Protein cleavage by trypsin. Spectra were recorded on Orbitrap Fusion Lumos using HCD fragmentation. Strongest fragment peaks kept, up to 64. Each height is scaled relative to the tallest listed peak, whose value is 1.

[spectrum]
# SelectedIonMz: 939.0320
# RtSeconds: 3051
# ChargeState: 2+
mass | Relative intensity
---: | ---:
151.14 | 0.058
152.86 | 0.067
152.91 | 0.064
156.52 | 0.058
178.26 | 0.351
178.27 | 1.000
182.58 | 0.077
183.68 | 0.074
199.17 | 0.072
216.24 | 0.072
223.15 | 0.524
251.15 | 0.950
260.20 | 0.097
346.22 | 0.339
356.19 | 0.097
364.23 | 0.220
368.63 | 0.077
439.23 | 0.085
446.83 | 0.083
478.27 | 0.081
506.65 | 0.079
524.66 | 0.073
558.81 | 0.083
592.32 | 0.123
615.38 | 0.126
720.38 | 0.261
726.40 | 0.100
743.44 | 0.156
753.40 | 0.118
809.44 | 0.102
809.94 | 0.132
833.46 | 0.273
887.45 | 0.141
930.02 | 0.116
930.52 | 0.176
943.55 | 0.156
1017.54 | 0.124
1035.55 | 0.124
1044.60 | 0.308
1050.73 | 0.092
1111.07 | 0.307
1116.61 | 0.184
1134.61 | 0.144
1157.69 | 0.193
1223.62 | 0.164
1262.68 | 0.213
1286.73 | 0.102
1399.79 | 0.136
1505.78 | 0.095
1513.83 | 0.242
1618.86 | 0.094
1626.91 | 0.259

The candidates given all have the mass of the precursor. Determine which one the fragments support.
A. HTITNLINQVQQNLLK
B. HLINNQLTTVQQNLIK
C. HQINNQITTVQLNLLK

HLINNQLTTVQQNLIK, labeled B.

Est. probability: 99%
Fragment matches:
a2: 223.15
b2: 251.15
y2: 260.20
b3-H2O: 346.22
int(NQL): 356.19
b3: 364.23
b4: 478.27
b10-H2O^2: 558.81
b5: 592.32
y5: 615.38
b6: 720.38
y6: 743.44
b14^2: 809.44
b14^2 isotope: 809.94
b7: 833.46
precursor-H2O^2: 930.02
precursor-NH3^2: 930.52
y8: 943.55
b9-H2O: 1017.54
b9: 1035.55
y9: 1044.60
b10-H2O: 1116.61
b10: 1134.61
y10: 1157.69
b11: 1262.68
y12: 1399.79
y13: 1513.83
y14: 1626.91